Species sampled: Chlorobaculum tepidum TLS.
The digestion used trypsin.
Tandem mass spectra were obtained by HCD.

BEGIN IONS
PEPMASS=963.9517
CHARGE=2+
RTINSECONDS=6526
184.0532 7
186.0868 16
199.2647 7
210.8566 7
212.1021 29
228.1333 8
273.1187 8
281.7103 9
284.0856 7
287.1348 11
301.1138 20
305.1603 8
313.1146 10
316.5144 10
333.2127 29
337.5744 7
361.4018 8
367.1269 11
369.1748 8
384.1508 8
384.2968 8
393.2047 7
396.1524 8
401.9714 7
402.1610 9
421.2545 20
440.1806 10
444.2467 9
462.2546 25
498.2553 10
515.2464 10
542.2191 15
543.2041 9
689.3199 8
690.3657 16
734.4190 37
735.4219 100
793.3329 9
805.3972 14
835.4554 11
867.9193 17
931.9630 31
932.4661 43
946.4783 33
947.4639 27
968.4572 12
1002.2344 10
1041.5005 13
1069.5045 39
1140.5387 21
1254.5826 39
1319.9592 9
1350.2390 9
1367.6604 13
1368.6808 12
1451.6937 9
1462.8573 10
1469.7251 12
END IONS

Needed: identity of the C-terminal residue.
Lysine, i.e. K.

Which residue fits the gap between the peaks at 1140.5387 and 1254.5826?
Measured gap 114.0439 versus residue mass 114.0429: a match to asparagine (N).

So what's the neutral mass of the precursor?
The m/z less the proton mass (1.00728), all multiplied by 2, is 1925.889 Da.

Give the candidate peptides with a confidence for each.
GTANDTLNATYN[Deamidated]DIESVK
Conf.: 99%
Lower-ranked matches: none

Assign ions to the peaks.
212.1021 [b3-H2O]; 287.1348 [int TAN]; 301.1138 [int AND]; 333.2127 [y3]; 402.1610 [int TAND]; 444.2467 [y4-H2O]; 462.2546 [y4]; 542.2191 [b6-H2O]; 543.2041 [b6-NH3]; 690.3657 [y6]; 805.3972 [y7]; 968.4572 [y8]; 1069.5045 [y9]; 1140.5387 [y10]; 1254.5826 [y11]; 1367.6604 [y12]; 1451.6937 [y13-NH3]